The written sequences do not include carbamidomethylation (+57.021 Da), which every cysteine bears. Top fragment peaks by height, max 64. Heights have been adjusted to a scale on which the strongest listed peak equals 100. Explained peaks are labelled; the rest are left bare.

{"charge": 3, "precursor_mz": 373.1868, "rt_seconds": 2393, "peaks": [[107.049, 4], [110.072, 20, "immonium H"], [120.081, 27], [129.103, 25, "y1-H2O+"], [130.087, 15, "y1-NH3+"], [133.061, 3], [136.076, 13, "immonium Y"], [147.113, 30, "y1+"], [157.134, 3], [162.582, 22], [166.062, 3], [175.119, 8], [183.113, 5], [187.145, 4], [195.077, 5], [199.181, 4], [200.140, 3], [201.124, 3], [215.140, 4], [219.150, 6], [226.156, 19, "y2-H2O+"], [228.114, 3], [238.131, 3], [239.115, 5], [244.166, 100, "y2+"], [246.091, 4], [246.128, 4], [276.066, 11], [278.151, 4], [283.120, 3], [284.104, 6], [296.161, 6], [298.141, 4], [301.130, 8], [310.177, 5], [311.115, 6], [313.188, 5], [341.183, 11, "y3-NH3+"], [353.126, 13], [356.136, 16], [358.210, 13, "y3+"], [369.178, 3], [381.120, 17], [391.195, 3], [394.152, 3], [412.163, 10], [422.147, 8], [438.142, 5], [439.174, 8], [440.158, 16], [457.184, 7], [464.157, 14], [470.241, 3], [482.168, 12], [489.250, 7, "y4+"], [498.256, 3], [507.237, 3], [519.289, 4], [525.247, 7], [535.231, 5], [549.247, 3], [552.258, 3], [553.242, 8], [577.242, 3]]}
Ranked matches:
  NYHTLMNPK 0.98
Modifications: none
Chemical formula: C49H76N14O14S
Theoretical neutral mass: 1116.5386 Da
Backbone bonds with an ion: 4 of 8
From protein: Major outer membrane protein (HMPREF0397_1003, D5RCR8)
Taxon: Fusobacterium nucleatum
Precursor neutral mass: 1116.539 Da

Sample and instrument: The sample originates from Fusobacterium nucleatum subsp. nucleatum ATCC 23726. Gel band excision with in-gel trypsin digestion, or reduction/alkylation, acetone precipitation, Lys-C/trypsin digestion of total protein; nanoLC-MS/MS on Orbitrap Fusion ETD with EASY-nLC 1000; MaxQuant label-free quantification. Experimental condition: strain: ATCC 23726; material: cells; genome: NZ_CP028109.1. The digestion used trypsin. Recorded with HCD fragmentation (instrument: Orbitrap Fusion).